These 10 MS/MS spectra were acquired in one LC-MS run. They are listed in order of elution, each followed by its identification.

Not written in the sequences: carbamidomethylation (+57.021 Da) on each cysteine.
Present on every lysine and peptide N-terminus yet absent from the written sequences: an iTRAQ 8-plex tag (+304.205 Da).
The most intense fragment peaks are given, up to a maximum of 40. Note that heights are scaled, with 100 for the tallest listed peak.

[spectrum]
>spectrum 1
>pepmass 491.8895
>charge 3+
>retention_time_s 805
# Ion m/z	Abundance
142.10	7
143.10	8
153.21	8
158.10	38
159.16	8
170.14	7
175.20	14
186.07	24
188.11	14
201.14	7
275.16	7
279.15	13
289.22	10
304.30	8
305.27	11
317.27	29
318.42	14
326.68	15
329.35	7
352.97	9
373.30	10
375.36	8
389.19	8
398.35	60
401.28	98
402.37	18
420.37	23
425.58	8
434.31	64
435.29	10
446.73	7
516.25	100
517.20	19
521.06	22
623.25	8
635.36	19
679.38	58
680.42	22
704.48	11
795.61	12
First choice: ESNCYDPER (99%)
Intensity explained: 70%
Source protein: Clathrin heavy chain 1 (Cltc, P11442)
Peak assignments: y1 175.20, y2 304.30, y3 401.28, y3++ 201.14, y4 516.25, y5 679.38, y6++ 420.37, y8++ 521.06, b1 434.31, b3 635.36, b4++ 398.35, y1-NH3 158.10, b4-H2O++ 389.19, y3 M+1 402.37, b1 M+1 435.29, y4 M+1 517.20, y5 M+1 680.42

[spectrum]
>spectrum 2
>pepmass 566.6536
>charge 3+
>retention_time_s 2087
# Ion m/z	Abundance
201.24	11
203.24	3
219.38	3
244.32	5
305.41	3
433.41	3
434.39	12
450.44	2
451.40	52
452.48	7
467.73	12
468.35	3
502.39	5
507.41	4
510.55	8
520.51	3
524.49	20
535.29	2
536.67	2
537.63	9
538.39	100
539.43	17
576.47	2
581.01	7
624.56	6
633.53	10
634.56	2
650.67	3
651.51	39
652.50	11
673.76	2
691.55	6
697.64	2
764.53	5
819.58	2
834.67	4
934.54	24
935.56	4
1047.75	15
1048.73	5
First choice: EEQQDILSK (99%)
Intensity explained: 79%
Source protein: Cyclin-G-associated kinase (Gak, P97874)
Peak assignments: y1 451.40, y2 538.39, y3 651.51, y4 764.53, b3 691.55, b4 819.58, b5 934.54, b5++ 467.73, b6 1047.75, b6++ 524.49, b7++ 581.01, y1-H2O 433.41, y2-H2O 520.51, a2 535.29, b1 or y1-NH3 434.39, y1 M+1 452.48, y2 M+1 539.43, y3 M+1 652.50, b5 M+1 935.56, b6 M+1 1048.73

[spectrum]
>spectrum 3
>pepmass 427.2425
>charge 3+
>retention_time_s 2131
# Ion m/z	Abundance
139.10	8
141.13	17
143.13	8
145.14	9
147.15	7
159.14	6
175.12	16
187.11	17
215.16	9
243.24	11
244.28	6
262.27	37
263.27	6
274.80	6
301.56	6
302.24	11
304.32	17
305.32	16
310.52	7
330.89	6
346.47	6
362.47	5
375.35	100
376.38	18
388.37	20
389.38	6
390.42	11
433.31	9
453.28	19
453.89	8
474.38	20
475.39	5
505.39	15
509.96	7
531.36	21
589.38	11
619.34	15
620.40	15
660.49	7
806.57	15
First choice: TVDADVLSR (95%)
Intensity explained: 57%
Source protein: BOS complex subunit NCLN (Ncln, Q5XIA1)
Peak assignments: y1 175.12, y2 262.27, y3 375.35, y4 474.38, y5 589.38, y6 660.49, y6++ 330.89, y7++ 388.37, b2 505.39, b3 620.40, b4++ 346.47, b5 806.57, b6++ 453.28, b7++ 509.96, y3 M+1 376.38, y4 M+1 475.39

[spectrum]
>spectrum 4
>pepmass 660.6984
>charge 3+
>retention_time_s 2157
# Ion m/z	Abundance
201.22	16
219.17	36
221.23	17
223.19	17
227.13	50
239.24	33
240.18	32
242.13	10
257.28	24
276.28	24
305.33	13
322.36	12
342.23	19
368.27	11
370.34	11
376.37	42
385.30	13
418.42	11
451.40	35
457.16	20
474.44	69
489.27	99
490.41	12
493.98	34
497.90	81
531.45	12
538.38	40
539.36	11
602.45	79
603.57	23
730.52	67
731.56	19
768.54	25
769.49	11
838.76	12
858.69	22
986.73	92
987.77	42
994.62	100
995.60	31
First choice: ALLQQQPEDDSK (99%)
Intensity explained: 57%
Source protein: Signal recognition particle subunit SRP68 (Srp68, A0A8I6G2B2)
Peak assignments: y1 451.40, y2 538.38, y4 768.54, y6 994.62, y6++ 497.90, b1 376.37, b3 602.45, b4 730.52, b5 858.69, b6 986.73, b6++ 493.98, y2 M+1 539.36, b3 M+1 603.57, b4 M+1 731.56, y4 M+1 769.49, b6 M+1 987.77, y6 M+1 995.60

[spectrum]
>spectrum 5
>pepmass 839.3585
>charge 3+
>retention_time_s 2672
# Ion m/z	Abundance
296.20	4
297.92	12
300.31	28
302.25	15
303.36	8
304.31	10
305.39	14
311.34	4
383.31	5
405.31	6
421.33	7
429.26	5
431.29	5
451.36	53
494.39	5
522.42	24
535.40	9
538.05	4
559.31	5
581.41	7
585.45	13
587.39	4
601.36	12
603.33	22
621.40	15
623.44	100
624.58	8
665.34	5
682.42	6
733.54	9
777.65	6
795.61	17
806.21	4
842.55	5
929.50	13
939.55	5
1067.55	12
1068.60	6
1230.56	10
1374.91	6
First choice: CAECNQYLDESCTCFVR (90%)
Intensity explained: 15%
Source protein: Insulin gene enhancer protein ISL-1 (Isl1, P61374)
Peak assignments: y3 421.33, y4 581.41, y5 682.42, y6 842.55, y7 929.50, y9++ 587.39, b5 939.55, b6 1067.55, b7 1230.56, b6 M+1 1068.60

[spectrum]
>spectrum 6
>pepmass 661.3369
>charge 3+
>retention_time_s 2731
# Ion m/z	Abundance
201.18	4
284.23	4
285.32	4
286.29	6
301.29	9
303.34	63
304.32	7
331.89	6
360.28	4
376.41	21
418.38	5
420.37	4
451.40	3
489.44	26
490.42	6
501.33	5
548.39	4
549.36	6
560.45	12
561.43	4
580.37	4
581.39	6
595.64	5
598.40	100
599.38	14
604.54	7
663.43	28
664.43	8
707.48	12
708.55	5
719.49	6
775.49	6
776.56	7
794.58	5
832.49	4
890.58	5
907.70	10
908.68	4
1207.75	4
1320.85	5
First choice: AIAM(ox)SLGQDIPM(ox)DQR (99%)
Intensity explained: 50%
Peak assignments: y2 303.34, y3 418.38, y5++ 331.89, y6 775.49, y7 890.58, b1 376.41, b2 489.44, b3 560.45, b4 707.48, b5 794.58, b6 907.70, b9 1207.75, b9++ 604.54, b10 1320.85, y2-H2O 285.32, y2-NH3 286.29, y4-NH3 548.39, b5-H2O 776.56, b2 M+1 490.42, b3 M+1 561.43, b4 M+1 708.55, b6 M+1 908.68

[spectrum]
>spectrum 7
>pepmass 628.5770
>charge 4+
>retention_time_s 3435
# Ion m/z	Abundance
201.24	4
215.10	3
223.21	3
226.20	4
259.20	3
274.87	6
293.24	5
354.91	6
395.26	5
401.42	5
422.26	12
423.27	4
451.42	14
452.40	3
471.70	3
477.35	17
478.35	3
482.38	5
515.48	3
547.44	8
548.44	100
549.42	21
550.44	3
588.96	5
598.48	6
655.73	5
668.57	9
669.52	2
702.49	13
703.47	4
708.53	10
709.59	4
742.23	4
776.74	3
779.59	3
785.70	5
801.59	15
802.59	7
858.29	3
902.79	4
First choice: GDPQVYEELFSYACPK (90%)
Intensity explained: 73%
Source protein: Eukaryotic translation initiation factor 3 subunit L (Eif3l, A0A8I5ZLD0)
Peak assignments: y1 451.42, y2 548.44, y2++ 274.87, y3 708.53, y3++ 354.91, y4 779.59, y6++ 515.48, y7++ 588.96, b2 477.35, b4 702.49, b5 801.59, b7++ 547.44, b9++ 668.57, y1 M+1 452.40, b2 M+1 478.35, y2 M+1 549.42, b4 M+1 703.47, y3 M+1 709.59, b5 M+1 802.59

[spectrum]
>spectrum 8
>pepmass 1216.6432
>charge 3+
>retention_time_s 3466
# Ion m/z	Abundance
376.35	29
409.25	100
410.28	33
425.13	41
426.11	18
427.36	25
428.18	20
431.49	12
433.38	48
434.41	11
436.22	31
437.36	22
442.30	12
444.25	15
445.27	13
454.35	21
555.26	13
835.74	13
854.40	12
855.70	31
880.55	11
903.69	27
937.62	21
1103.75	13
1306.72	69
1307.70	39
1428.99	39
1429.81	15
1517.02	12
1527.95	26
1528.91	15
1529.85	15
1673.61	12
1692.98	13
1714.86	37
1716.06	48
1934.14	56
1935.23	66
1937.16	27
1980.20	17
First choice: AGQTLQAELLVVYGADPGSPDVNGRTPIDYAR (90%)
Intensity explained: 48%
Source protein: ARF GTPase-activating protein GIT1 (Git1, Q9Z272)
Peak assignments: y3 409.25, y16 1714.86, b1 376.35, b2 433.38, b6 903.69, b8 1103.75, b11 1428.99, b12 1527.95, b16 1934.14, b30-H2O++ 1692.98, y3 M+1 410.28, b2 M+1 434.41, b11 M+1 1429.81, b12 M+1 1528.91, b16 M+1 1935.23

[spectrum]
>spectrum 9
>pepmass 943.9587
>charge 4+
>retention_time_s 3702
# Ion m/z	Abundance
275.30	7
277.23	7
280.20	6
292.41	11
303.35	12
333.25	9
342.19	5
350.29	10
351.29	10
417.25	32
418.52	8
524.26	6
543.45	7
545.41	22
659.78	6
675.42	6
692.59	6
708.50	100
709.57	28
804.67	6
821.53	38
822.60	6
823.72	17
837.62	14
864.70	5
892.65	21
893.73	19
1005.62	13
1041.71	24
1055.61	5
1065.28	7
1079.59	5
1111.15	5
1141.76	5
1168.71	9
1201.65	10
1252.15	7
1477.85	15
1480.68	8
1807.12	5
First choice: VEELEHCCIQLSGETDTIGEYIALYQNQR (90%)
Intensity explained: 58%
Source protein: Golgin subfamily A member 2 (Golga2, Q62839)
Peak assignments: y2 303.35, y3 417.25, y4 545.41, y5 708.50, y6 821.53, y7 892.65, y8 1005.62, y9 1168.71, b6 1041.71, b7 1201.65, y5 M+1 709.57, y6 M+1 822.60

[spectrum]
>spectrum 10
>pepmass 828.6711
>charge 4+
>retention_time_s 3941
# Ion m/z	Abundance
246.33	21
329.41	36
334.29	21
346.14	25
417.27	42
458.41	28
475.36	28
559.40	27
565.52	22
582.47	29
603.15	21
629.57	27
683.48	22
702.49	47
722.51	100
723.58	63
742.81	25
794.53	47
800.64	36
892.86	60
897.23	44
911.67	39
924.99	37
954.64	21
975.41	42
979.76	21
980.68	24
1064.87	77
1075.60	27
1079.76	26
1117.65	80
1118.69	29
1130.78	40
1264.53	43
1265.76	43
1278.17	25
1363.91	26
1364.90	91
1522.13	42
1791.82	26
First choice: LM(ox)EPYYFVEVQAPADCVSAVYTVLAR (90%)
Intensity explained: 25%
Source protein: 116 kDa U5 small nuclear ribonucleoprotein component (Eftud2, F1LM66)
Peak assignments: y2 246.33, y4 458.41, y5 559.40, y6 722.51, y9 979.76, y18++ 975.41, b2 565.52, b5 954.64, b8 1363.91, b6 or b16++ 1117.65

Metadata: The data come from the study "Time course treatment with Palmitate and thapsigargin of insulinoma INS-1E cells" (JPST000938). The sample comes from Rattus rattus. Recorded for this sample: material: INS-1E insulinoma cells; strain: INS-1E. Proteolysis was carried out with trypsin. Acquisition details: instrument LTQ Orbitrap Velos, fragmentation CID. Fragments were measured at unit resolution, so match them within 0.5 m/z.